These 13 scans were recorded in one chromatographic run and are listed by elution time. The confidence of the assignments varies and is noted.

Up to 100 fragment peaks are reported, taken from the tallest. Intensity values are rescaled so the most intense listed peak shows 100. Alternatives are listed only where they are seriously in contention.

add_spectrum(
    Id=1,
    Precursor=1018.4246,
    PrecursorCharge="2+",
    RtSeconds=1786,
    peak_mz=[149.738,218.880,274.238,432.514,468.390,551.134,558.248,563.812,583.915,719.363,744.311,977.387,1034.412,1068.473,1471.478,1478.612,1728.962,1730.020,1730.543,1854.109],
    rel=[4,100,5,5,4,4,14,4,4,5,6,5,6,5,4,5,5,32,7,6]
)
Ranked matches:
* KEGAGDGEGAEGDEAEGEEAK with an M+1 precursor: 0.60
Peak assignments:
ion	m/z
b6	558.248
b8	744.311
y9	977.387
y10	1034.412

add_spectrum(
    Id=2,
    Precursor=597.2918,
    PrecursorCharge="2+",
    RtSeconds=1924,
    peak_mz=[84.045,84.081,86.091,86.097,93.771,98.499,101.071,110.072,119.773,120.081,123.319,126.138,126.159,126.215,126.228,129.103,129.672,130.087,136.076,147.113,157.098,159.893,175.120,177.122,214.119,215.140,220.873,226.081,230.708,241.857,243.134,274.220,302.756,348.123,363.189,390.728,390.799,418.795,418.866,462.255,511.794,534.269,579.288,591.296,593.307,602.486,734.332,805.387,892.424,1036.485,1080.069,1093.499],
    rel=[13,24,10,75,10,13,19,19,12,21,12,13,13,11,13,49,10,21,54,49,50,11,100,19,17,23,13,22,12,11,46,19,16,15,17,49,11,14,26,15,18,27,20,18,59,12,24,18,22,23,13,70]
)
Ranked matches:
* VGGSSDVEVSEK with an M+1 precursor: 0.99
Elemental formula: C48H81N13O22 | Cleavages seen: 9 of 11 | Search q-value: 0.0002 | Residues the ladder does not order: D6-V7, S10-E11
Peak assignments:
ion	m/z
immonium E-H2O	84.045
immonium K-NH3	84.081
a2	129.103
y1-NH3	130.087
y1	147.113
b2	157.098
b3	214.119
y3	363.189
y4	462.255
y5	591.296
y7	805.387
y8	892.424
y10	1036.485
y11	1093.499

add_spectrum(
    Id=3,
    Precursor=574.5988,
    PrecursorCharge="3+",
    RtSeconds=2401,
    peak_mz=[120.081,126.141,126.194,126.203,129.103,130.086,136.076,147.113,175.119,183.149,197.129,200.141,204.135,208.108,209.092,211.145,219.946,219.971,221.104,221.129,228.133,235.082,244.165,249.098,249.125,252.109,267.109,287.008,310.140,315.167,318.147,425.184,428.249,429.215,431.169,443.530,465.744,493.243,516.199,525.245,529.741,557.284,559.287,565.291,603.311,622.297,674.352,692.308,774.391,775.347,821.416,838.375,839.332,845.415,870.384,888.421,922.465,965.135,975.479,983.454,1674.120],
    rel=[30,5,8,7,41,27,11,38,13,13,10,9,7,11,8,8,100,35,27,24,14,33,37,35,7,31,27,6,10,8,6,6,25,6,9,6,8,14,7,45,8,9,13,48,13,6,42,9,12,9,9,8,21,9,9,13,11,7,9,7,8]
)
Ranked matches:
* NHPEHMDTSIMPSPK with an M+1 precursor: 0.99
Elemental formula: C72H113N21O24S2 | Cleavages seen: 8 of 14 | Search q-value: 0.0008 | Residues the ladder does not order: N1-H2, P3-E4, H5-M6, T8-I10, P12-S13
Peak assignments:
ion	m/z
y1-H2O	129.103
y1-NH3	130.086
y1	147.113
b2-NH3	235.082
y2	244.165
b2	252.109
y4	428.249
SIMP internal	429.215
b7++	431.169
b9-H2O++	516.199
y5	559.287
y11++	622.297
y9	975.479

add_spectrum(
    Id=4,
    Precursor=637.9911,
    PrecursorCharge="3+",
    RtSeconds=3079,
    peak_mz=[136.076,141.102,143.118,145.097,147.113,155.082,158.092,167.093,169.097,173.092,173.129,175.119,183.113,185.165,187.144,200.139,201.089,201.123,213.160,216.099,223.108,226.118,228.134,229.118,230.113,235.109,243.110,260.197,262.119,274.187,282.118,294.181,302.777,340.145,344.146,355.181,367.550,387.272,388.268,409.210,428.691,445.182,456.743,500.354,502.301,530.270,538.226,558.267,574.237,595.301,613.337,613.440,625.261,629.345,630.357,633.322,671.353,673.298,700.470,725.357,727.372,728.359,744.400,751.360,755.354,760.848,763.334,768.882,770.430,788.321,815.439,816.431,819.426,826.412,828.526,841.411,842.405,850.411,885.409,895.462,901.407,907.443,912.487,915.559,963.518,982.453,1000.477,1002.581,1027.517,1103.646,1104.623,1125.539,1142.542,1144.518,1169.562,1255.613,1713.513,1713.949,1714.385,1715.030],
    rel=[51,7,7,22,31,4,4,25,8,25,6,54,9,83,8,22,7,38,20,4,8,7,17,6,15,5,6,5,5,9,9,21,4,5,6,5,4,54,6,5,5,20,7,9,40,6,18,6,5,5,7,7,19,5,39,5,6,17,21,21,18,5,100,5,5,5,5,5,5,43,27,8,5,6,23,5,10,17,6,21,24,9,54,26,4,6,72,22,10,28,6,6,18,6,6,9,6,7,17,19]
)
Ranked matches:
* VLYSH[Carbamidomethyl]LDDPANQDIVR: 0.90
Elemental formula: C83H130N24O28 | Precursor error: +1.5 ppm | Cleavages seen: 14 of 15 | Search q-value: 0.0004 | Residues the ladder does not order: V1-L2
Peak assignments:
ion	m/z
immonium Y	136.076
PA-CO internal	141.102
y1-NH3	158.092
PA internal	169.097
y1	175.119
a2	185.165
LD-CO internal	201.123
b2	213.160
LD internal	229.118
NQ internal	243.110
y2	274.187
SH[Carbamidomethyl] internal	282.118
LDD internal	344.146
y3	387.272
YSH[Carbamidomethyl] internal	445.182
y8++	456.743
y4	502.301
H[Carbamidomethyl]LDD internal	538.226
LYSH[Carbamidomethyl] internal	558.267
y5-NH3	613.337
y5	630.357
y12++	725.357
y6-NH3	727.372
y6	744.400
y13++	768.882
b6	770.430
y7	815.439
y14-H2O++	841.411
y14++	850.411
y8-NH3	895.462
y8	912.487
b8-H2O	982.453
b8	1000.477
y9	1027.517
y10	1142.542
y11	1255.613

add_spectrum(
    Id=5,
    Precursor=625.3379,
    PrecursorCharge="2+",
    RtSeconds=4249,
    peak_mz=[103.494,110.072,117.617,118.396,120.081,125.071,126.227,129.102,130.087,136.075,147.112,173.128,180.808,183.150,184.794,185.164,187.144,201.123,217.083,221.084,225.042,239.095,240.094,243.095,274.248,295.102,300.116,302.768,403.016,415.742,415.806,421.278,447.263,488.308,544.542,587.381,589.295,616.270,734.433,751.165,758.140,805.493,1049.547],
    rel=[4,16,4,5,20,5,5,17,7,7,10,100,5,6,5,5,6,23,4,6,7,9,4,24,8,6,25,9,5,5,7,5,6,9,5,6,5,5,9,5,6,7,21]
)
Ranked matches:
* SLDEAFVDLIK: 0.99
Elemental formula: C57H92N12O19 | Precursor error: +0.9 ppm | Cleavages seen: 6 of 10 | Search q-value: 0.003 | Residues the ladder does not order: S1-L2, D3-E4, D8-I10
Peak assignments:
ion	m/z
immonium F	120.081
y1-H2O	129.102
y1-NH3	130.087
y1	147.112
a2	173.128
b2	201.123
y4	488.308
y5	587.381
y6	734.433
y7	805.493
y9	1049.547

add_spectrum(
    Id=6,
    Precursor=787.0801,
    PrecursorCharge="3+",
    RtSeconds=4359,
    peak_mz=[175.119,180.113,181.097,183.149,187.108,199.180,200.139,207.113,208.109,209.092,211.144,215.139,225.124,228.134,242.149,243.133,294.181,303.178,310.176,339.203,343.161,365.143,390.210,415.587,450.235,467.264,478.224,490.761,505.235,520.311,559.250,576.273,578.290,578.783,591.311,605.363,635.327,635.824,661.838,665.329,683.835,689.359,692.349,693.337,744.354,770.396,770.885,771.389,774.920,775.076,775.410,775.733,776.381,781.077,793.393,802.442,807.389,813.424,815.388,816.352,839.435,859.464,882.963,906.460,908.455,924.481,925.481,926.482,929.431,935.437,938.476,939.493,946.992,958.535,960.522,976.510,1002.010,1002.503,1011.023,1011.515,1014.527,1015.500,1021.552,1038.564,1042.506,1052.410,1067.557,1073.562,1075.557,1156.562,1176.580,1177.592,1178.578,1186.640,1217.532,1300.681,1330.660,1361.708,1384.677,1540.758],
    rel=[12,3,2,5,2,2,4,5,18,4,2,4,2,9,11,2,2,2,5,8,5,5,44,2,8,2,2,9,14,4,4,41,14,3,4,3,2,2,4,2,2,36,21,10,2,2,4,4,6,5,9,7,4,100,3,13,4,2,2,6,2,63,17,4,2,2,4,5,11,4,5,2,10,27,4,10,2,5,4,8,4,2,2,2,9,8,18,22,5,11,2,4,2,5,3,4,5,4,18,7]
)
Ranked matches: none found

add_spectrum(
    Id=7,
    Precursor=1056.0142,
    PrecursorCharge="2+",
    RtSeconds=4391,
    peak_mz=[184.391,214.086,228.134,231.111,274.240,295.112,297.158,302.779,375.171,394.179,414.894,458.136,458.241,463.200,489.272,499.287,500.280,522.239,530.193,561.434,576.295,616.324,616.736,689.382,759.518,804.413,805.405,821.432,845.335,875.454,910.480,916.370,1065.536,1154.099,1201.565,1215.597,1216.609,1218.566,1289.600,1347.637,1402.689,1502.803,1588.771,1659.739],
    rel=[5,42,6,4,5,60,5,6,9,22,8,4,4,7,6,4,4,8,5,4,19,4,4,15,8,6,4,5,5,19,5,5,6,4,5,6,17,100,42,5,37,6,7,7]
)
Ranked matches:
* FM[Oxidation]VQSVLAPMDADLSDLNK with an M+1 precursor: 0.99
Elemental formula: C91H148N22O31S2 | Cleavages seen: 11 of 18 | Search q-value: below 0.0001 | Residues the ladder does not order: F1-M2, S5-V6, P9-D11, D16-K19
Peak assignments:
ion	m/z
VQ internal	228.134
b2-CH4SO	231.111
b2	295.112
M[Oxidation]VQ internal	375.171
b3	394.179
b4-CH4SO	458.241
y4	489.272
b4	522.239
PMDAD internal	530.193
y5	576.295
y6	689.382
y7	804.413
b7	821.432
y8	875.454
y11	1218.566
y12	1289.600
y13	1402.689
y15	1588.771

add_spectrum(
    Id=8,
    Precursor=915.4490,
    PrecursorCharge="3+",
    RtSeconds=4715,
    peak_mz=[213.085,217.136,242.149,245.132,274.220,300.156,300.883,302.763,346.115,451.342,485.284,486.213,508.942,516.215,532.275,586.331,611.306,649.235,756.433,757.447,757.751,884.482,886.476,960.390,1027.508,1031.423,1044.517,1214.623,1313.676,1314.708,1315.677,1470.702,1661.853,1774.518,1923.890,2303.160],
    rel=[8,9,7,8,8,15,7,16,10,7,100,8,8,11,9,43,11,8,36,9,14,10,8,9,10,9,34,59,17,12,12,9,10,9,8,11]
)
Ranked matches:
* MLEDC[Carbamidomethyl]PDVALDAVVGLC[Carbamidomethyl]QGLTPVNR with an M+2 precursor: 0.90
Elemental formula: C115H192N32O39S3 | Cleavages seen: 11 of 24 | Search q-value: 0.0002 | Residues the ladder does not order: M1-L2, E3-C5, P6-V8, L10-V13, G15-L16, G19-L20, P22-R25
Peak assignments:
ion	m/z
PD internal	213.085
a2	217.136
b2	245.132
ALD internal	300.156
C[Carbamidomethyl]QG internal	346.115
y4	485.284
y5	586.331
PDVALD internal	611.306
b5	649.235
y7	756.433
y8	884.482
b8	960.390
y9-NH3	1027.508
b9	1031.423
y9	1044.517
y11	1214.623
y12	1313.676

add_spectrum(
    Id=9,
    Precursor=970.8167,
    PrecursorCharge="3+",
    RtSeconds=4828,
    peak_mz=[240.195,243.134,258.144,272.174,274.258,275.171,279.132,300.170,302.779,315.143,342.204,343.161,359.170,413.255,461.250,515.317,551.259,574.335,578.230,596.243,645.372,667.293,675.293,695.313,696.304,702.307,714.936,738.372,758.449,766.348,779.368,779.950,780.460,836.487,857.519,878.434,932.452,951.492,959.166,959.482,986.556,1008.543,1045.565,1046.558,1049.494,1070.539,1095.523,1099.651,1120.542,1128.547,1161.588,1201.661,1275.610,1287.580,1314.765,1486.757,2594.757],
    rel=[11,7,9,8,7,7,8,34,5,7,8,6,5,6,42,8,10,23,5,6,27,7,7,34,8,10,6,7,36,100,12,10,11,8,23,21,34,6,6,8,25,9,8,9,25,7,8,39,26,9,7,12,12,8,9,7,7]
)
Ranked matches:
* HQNSEVAPSVASSDDDGILEVLALWQK with an M+2 precursor: 0.99
Elemental formula: C126H198N34O45 | Cleavages seen: 13 of 26 | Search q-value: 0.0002 | Residues the ladder does not order: H1-E5, P8-V10, S12-I18, Q26-K27
Peak assignments:
ion	m/z
LE internal	243.134
y2-NH3	258.144
LW-CO internal	272.174
y2	275.171
LW internal	300.170
WQ internal	315.143
LEV internal	342.204
y3	461.250
y4	574.335
b5-H2O	578.230
b5	596.243
y5	645.372
b6	695.313
b14-H2O++	696.304
y6	758.449
b7	766.348
y7	857.519
y8	986.556
b10	1049.494
y9	1099.651
b11	1120.542

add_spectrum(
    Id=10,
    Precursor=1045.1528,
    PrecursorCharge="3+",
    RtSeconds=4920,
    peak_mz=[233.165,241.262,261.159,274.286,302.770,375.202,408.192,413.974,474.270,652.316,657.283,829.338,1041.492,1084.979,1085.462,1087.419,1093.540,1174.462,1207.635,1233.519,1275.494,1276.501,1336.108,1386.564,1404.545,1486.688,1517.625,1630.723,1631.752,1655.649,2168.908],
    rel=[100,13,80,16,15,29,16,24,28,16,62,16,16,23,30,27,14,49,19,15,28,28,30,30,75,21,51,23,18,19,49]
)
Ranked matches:
* FLNSPISGFPFYMLIETSGSNGDHDEEK with an M+2 precursor: 0.90
Elemental formula: C140H203N33O47S | Cleavages seen: 12 of 27 | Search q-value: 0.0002 | Residues the ladder does not order: F1-L2, S4-F9, P10-F11, Y12-M13, G19-N21, G22-D23, H24-K28
Peak assignments:
ion	m/z
a2	233.165
b2	261.159
b3	375.202
PFY internal	408.192
PFYML internal	652.316
y5	657.283
y7	829.338
y19++	1084.979
y10	1087.419
y11	1174.462
b11	1207.635
y12	1275.494
y12 M+1	1276.501
y13-H2O	1386.564
y13	1404.545
y14	1517.625
y15	1630.723
y19	2168.908

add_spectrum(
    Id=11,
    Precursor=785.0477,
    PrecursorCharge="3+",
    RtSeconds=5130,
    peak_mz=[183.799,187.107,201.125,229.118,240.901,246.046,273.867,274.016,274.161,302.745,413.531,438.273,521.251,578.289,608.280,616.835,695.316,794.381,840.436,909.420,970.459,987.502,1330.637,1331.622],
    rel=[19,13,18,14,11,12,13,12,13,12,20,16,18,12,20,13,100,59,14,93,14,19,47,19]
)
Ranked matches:
* LPLNIEC[Carbamidomethyl]FLDDIDVSSSMQR with an M+1 precursor: 0.90
Elemental formula: C100H162N26O35S2 | Cleavages seen: 9 of 19 | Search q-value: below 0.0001 | Residues the ladder does not order: L1-N4, I5-C7, L9-D11, S17-R20
Peak assignments:
ion	m/z
VS internal	187.107
LD-CO internal	201.125
LD internal	229.118
b4	438.273
y4	521.251
y5	608.280
y6	695.316
y7	794.381
b7	840.436
y8	909.420
b8	987.502
b11	1330.637

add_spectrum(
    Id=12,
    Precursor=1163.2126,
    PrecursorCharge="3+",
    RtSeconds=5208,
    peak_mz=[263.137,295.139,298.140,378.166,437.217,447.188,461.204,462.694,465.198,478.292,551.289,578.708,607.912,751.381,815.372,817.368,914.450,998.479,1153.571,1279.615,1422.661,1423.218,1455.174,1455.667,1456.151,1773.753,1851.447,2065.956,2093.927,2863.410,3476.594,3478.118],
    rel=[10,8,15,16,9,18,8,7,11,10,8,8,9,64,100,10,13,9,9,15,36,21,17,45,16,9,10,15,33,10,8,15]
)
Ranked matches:
* YVDSLPFGYPFDRAIDEYEFFVPNM[Oxidation]YFK with an M+2 precursor: 0.60
Peak assignments:
ion	m/z
b2	263.137
b3	378.166
b4-H2O	447.188
b4	465.198
y6-CH4SO	751.381
y6	815.372
y7	914.450

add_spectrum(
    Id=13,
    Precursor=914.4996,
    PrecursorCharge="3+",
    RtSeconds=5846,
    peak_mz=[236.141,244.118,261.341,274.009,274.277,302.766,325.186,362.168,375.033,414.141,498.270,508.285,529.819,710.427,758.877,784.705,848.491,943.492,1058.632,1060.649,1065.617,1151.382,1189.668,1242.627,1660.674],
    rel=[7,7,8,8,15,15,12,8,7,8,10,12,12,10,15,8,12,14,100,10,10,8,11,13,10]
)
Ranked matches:
* VPGPFVILNQLDEEMPLNLLGIYR with an M+1 precursor: 0.90
Elemental formula: C127H202N30O35S | Cleavages seen: 7 of 23 | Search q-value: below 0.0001 | Residues the ladder does not order: V1-F5, V6-I7, L8-Q10, L11-E14, P16-L17, N18-L20, G21-R24
Peak assignments:
ion	m/z
b3-H2O	236.141
PLN internal	325.186
b5	498.270
y4	508.285
y9++	529.819
b7	710.427
y7	848.491
y9	1058.632
b10	1065.617
y10	1189.668

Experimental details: Sample species: Drosophila melanogaster. Experimental condition: material: flight muscle. The protease used was trypsin. Fragmentation: HCD; instrument: Q Exactive HF.